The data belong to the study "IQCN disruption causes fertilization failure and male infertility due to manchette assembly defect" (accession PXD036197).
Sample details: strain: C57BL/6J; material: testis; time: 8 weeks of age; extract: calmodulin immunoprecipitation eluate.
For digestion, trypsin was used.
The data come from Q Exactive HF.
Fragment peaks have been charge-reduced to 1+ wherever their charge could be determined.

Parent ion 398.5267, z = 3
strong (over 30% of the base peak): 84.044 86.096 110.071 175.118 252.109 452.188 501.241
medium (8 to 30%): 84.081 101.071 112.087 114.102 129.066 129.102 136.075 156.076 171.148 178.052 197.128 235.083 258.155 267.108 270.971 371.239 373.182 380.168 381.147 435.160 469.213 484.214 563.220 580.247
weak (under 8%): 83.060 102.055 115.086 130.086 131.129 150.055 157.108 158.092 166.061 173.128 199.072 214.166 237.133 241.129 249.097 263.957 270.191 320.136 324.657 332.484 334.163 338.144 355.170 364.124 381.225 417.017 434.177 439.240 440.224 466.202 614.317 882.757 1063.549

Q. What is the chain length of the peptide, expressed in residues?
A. The peptide is 10 residues long.

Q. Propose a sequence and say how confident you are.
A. HNEAQVNPER (firm, 98%)

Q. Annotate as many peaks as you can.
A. imm. E-H2O at 84.044; imm. Q at 101.071; imm. E at 102.055; imm. H at 110.071; imm. R-NH3 at 112.087; y1-H2O at 157.108; y1-NH3 at 158.092; y1 at 175.118; b2-NH3 at 235.083; b2 at 252.109; b3-NH3 at 364.124; b3 at 381.147; b4-H2O at 434.177; b4-NH3 at 435.160; b4 at 452.188; b5-NH3 at 563.220; b5 at 580.247; y5 at 614.317

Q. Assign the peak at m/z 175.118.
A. What appears at m/z 175.118 is y1, namely the last residue (R), charge 1+.

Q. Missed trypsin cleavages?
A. No site was missed.

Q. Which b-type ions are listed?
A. b2, b3, b4 and b5.